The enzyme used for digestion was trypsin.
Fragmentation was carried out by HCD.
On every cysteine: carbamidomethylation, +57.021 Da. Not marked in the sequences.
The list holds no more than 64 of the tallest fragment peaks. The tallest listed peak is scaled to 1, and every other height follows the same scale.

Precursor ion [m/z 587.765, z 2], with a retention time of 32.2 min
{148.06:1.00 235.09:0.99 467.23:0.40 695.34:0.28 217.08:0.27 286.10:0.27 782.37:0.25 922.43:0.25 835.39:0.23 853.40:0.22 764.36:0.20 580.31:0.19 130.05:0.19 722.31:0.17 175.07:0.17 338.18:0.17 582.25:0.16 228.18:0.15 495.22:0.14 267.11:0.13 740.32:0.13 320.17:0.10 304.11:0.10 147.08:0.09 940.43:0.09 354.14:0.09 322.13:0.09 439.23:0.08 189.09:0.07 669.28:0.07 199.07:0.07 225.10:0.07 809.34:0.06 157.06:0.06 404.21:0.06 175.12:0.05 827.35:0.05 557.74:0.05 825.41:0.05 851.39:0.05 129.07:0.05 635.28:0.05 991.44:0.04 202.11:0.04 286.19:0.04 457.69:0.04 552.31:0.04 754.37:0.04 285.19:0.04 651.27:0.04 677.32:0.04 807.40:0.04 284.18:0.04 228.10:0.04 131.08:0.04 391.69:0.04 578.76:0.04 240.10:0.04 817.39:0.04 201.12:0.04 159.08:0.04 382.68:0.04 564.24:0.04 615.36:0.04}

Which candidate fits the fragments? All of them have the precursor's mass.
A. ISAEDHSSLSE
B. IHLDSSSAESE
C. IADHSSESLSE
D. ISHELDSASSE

Answer: D

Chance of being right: 0.99
Peak labels:
ion	m/z
y1	148.06
y2	235.09
y3	322.13
b2	201.12
b3	338.18
b4	467.23
b5	580.31
b6	695.34
b7	782.37
b7++	391.69
b8	853.40
b9	940.43
y1-H2O	130.05
y2-H2O	217.08
y3-H2O	304.11
b3-H2O	320.17
b6-H2O	677.32
b7-H2O	764.36
b7-H2O++	382.68
b8-H2O	835.39
b9-H2O	922.43
a4	439.23
a5	552.31
a7	754.37
a8	825.41
parent-H2O++	578.76
int. SA-CO	131.08
int. SS-CO	147.08
int. SS-H2O	157.06
int. SA	159.08
int. SS	175.07
int. SH	225.10
int. HE	267.11
int. SHE	354.14
int. HELD	495.22